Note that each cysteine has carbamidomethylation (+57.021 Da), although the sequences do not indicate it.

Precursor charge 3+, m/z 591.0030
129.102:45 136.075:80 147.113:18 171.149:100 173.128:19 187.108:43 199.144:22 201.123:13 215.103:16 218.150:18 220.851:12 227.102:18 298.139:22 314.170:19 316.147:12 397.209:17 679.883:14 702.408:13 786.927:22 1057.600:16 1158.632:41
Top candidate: VVDVTVTNQLKQEVAK (confidence 99%)
PTMs: none
Bond coverage: 8 of 15
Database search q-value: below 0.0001
Protein: PaaI family thioesterase (IGS65_004140, A0AAX1K4K6)
Protein positions: 100-115
Observed mass: 1769.987 Da
Order not shown by the fragments: T5-V6, N8-L10, K11-V14
Identified fragments:
ion	m/z
y1	147.113
y2	218.150
y6	702.408
y9	1057.600
y10	1158.632
y12^2	679.883
y14^2	786.927
b2	199.144
b3	314.170
y1-18	129.102
y2-17	201.123
a2	171.149
VD-28 internal	187.108
VD internal	215.103
DVT-18 internal	298.139
DVT internal	316.147

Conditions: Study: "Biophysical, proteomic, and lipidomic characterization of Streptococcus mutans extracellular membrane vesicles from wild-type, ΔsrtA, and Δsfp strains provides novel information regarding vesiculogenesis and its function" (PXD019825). organism=Streptococcus mutans serotype C. Conditions of this sample: material: cytoplasmic membrane; medium: Terleckyj defined medium; genotype: srtA deletion. Digest: trypsin. Data were collected on Q Exactive HF.